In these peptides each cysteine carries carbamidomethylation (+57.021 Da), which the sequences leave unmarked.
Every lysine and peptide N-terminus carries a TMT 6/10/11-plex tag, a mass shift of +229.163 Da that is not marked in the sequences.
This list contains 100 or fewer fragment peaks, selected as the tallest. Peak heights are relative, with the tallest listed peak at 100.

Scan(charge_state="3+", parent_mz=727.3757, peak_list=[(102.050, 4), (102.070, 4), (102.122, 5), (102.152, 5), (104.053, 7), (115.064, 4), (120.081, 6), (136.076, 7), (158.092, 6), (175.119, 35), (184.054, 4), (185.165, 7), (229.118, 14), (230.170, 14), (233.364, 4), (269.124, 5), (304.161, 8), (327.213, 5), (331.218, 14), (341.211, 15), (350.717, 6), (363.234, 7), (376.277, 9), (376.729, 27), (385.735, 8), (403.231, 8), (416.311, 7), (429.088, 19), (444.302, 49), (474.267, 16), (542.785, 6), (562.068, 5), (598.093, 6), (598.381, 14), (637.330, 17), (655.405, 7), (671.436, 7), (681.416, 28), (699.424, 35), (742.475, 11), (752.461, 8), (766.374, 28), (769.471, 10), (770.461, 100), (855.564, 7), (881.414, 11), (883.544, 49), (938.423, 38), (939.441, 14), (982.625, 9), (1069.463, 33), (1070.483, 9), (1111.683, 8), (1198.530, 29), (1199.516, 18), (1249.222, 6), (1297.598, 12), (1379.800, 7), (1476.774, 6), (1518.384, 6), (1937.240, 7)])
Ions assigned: y1+ = 175.119; y2+ = 304.161; y3+ = 403.231; y4+ = 474.267; y5+ = 637.330; y6+ = 766.374; y8+ = 938.423; y9+ = 1069.463; b1+ = 331.218; b2+ = 444.302; b4+ = 598.381; b5+ = 699.424; b6+ = 770.461; b7+ = 883.544; y1-NH3+ = 158.092; b5-H2O+ = 681.416; a2+ = 416.311; int. VE = 229.118; imm(M) = 104.053; imm(Y) = 136.076; whole tag = 230.170
First choice: TIPGTALVEMGDEYAVER
Confidence: 0.99
Next best: none close
PTMs: only the fixed ones; Chemical formula: C92[13C]4H155N22[15N]O32S; Monoisotopic mass: 2179.1034 Da; Mass error: +0.9 ppm; Bonds covered: 14 of 17; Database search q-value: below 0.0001; Order not shown by the fragments: P3-G4, V8-E9, G11-D12

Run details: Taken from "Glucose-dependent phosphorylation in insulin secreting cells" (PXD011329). Source species: Rattus norvegicus. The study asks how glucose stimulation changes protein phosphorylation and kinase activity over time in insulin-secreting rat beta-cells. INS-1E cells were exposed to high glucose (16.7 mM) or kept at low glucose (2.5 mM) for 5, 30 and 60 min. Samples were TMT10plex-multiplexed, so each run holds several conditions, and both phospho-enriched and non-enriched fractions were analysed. Protein cleavage by trypsin. These spectra were measured on LTQ Orbitrap Elite.